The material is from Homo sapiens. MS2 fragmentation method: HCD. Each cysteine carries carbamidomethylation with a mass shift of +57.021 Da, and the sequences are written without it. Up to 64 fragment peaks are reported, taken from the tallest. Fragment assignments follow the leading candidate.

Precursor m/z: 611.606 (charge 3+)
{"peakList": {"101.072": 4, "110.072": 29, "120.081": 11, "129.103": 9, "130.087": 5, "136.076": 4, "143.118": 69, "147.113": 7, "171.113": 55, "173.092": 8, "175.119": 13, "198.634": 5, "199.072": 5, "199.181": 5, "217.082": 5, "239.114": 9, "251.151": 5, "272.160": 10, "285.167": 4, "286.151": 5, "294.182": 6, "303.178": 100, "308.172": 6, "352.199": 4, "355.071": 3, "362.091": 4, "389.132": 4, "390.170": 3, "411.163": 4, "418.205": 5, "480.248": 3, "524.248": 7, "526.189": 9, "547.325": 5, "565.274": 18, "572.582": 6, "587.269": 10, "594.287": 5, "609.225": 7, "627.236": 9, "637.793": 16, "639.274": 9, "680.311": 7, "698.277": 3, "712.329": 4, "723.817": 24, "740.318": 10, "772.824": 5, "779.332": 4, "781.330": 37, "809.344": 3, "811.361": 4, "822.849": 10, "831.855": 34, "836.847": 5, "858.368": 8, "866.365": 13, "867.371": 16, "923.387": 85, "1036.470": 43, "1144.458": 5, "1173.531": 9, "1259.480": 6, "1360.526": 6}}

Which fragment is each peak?
- 175.12: y1 +R
- 303.18: y2 +Q
- 418.21: y3 +D
- 565.27: y4 +F
- 809.34: y6 +ED
- 866.37: y7 +G
- 923.39: y8 +G
- 1036.47: y9 +L
- 1173.53: y10 +H
- 587.27: y10^2+
- 637.79: y11^2+ +T
- 723.82: y13^2+ +GD
- 781.33: y14^2+ +N(deam)
- 831.86: y15^2+ +T
- 867.37: y16^2+ +A
- 171.11: b2 +VA
- 272.16: b3 +T
- 285.17: y2-H2O
- 286.15: y2-NH3
- 772.82: y14-NH3^2+
- 822.85: y15-H2O^2+
- 858.37: y16-H2O^2+
- 779.33: b8-H2O
- 390.17: b8-H2O^2+
- 143.12: a2
- 173.09: internal AT
- 199.07: internal TN(deam)-H2O
- 217.08: internal TN(deam)
- 239.11: internal TH
- 251.15: internal HL
- 308.17: internal HLG
- 352.20: internal THL
- 389.13: internal TN(deam)GD
- 411.16: internal GDTH
- 101.07: imm(Q)
- 110.07: imm(H)
- 120.08: imm(F)

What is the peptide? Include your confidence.
VATN(deam)GDTHLGGEDFDQR
Estimated confidence: 0.99

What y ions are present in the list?
y1, y2, y3, y4, y6, y7, y8, y9, y10, y11, y13, y14, y15 and y16.